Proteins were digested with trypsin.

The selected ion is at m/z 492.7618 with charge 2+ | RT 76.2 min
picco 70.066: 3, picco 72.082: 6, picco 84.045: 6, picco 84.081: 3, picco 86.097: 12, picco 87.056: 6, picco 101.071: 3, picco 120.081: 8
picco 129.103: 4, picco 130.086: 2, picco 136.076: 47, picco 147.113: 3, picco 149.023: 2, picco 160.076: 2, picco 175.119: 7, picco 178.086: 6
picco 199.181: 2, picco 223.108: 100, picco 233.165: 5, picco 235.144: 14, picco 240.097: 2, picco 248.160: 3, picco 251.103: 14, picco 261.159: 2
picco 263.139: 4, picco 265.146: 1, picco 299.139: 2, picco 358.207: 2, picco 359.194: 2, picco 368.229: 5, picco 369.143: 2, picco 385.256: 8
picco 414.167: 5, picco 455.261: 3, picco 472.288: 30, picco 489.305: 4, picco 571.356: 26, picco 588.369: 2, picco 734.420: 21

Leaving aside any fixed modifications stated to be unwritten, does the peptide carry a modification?
No, nothing to report.

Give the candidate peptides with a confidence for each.
SYYVSPLR (0.99)

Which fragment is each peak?
70.066 P immonium, 72.082 V immonium, 86.097 L/I immonium, 136.076 Y immonium, 175.119 y1, 223.108 a2, 235.144 internal YV-28, 251.103 b2, 263.139 internal YV, 368.229 y3-17, 385.256 y3, 414.167 b3, 455.261 y4-17, 472.288 y4, 571.356 y5, 734.420 y6